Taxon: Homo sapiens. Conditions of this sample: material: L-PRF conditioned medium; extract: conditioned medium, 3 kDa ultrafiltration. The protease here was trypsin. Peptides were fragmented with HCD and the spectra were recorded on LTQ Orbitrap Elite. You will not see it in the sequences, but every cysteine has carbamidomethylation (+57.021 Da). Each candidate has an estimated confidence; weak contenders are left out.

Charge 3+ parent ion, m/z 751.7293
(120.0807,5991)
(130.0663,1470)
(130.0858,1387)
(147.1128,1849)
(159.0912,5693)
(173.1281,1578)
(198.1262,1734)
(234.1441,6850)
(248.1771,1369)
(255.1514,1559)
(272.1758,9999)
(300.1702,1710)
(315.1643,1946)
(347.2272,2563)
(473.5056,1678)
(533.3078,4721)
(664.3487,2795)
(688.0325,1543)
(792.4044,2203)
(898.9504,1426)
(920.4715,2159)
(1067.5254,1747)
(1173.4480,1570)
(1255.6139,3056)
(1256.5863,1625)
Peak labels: imm. F (120.0807), y1-NH3 (130.0858), y1 (147.1128), imm. W (159.0912), y2 (234.1441), a2 (272.1758), b2 (300.1702), int(IGGS) (315.1643), y3 (347.2272), y4 (533.3078), y5 (664.3487), y6 (792.4044), y7 (920.4715), y8 (1067.5254), y10 (1255.6139)
Match: WIGGSILASLSTFQQMWISK
Confidence in the match: 0.99
Modifications: none; Elemental formula: C105H161N25O28S; Mass error: -0.1 ppm; Backbone bonds with an ion: 10 of 19; Cleavage: one end was not made by the enzyme; Residues the ladder does not order: W1-I2, G3-L10, S11-T12